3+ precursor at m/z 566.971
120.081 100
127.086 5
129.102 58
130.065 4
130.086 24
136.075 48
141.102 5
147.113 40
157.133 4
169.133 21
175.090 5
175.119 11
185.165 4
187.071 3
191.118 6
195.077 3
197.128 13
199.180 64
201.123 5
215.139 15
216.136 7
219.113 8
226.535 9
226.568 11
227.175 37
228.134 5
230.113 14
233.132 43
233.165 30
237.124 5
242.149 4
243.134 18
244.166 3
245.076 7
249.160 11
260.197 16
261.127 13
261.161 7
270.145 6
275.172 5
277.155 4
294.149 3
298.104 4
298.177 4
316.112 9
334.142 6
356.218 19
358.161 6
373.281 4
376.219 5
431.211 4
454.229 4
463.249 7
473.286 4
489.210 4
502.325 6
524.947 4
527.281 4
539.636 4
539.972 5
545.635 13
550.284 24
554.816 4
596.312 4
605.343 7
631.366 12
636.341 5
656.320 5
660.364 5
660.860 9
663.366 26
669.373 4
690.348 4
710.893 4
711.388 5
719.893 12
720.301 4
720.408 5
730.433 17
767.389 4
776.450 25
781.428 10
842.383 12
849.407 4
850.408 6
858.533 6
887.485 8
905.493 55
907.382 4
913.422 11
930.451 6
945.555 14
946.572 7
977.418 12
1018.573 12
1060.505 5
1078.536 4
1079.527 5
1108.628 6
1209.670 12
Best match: M[+15.9949]LTQTYSKVEEILK 99%
Chemical formula: C75H127N17O25S | Theoretical neutral mass: 1697.8910 Da | Share of listed intensity explained: 35% | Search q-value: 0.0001 | Protein match: NADH-quinone oxidoreductase, E subunit (Ferpe_0860, H9UBT1) | Position in protein: 1-14 | Organism: Fervidobacterium pennivorans
Peak labels: 129.102 (y1-H2O); 136.075 (imm. Y); 233.132 (a2); 147.113 (y1); 130.086 (y1-NH3); 730.433 (y6); 260.197 (y2); 945.555 (y8); 545.635 (precursor-CH4SO³⁺); 197.128 (b2-CH4SO); 261.127 (b2); 719.893 (y12²⁺); 1209.670 (y10); 631.366 (y5); 660.860 (y11-NH3²⁺); 605.343 (y10²⁺); 358.161 (internal VEE); 1108.628 (y9); 502.325 (y4); 858.533 (y7); 711.388 (y12-NH3²⁺); 660.364 (y11-H2O²⁺); 473.286 (y8²⁺); 554.816 (y9²⁺); 298.177 (b3-CH4SO); 527.281 (b5-CH4SO); 710.893 (y12-H2O²⁺); 690.348 (b6-CH4SO); 373.281 (y3); 669.373 (y11²⁺)
Probable co-eluting peptide: ILEILSSTQK, charge 2, m/z 566.33; its peaks: 227.175 (b2); 275.172 (y2); 356.218 (b3); 376.219 (y3); 463.249 (y4); 550.284 (y5); 663.366 (y6); 776.450 (y7); 905.493 (y8); 1018.573 (y9)

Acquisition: The sample analysed here came from Fervidobacterium pennivorans DSM 9078. Recorded for this sample: strain: DSM 9078; genome: CP003260. Digest: trypsin. Which instrument? Orbitrap Exploris 480.